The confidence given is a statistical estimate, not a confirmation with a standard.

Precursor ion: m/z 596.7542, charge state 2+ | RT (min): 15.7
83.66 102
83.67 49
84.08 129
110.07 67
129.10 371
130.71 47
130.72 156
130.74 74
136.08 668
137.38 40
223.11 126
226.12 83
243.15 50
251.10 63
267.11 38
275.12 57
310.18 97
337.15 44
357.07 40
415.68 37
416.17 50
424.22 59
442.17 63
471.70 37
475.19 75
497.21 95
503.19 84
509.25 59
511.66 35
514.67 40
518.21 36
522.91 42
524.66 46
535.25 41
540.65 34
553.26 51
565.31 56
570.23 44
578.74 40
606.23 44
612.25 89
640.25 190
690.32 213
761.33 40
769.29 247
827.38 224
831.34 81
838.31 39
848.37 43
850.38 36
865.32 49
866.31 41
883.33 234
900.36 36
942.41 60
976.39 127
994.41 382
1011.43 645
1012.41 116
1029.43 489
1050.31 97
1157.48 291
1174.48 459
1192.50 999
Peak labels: 84.08 is immonium K-NH3 | 110.07 is immonium H | 136.08 is immonium Y | 223.11 is a2 | 243.15 is int NK | 251.10 is b2 | 267.11 is int HE | 275.12 is int HH | 310.18 is y2 | 337.15 is y5-NH3^2 | 424.22 is y3 | 442.17 is b7^2 | 471.70 is y7^2 | 475.19 is a4 | 497.21 is b8-H2O^2 | 503.19 is b4 | 509.25 is int HENK | 518.21 is int HHEN | 535.25 is y4-H2O | 553.26 is y4 | 612.25 is a5 | 640.25 is b5 | 690.32 is y5 | 769.29 is b6 | 827.38 is y6 | 865.32 is b7-H2O | 866.31 is b7-NH3 | 883.33 is b7 | 942.41 is y7 | 994.41 is b8-NH3 | 1011.43 is b8 | 1012.41 is y8-NH3 | 1029.43 is y8 | 1192.50 is precursor
ID: YSDHHENKY
Confidence in the match: 0.99
Chemical formula: C52H69N15O18
Bond coverage: 8 of 8
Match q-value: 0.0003
Source protein: Mitogen-activated protein kinase 6 (MAPK6, Q16659)
Organism: Homo sapiens
Stretches of unproven order: none

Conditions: The sample was taken from Homo sapiens. The study profiles MHC class I-presented peptides of human induced pluripotent stem cells to find pluripotency-associated peptides that could serve as shared tumor-specific antigens. Three iPSC lines were analysed either untreated or after interferon gamma treatment to raise MHC-I levels, each in two technical injections. The spectra come from peptides that were not subjected to protease digestion. The instrument in this experiment was Q Exactive HF.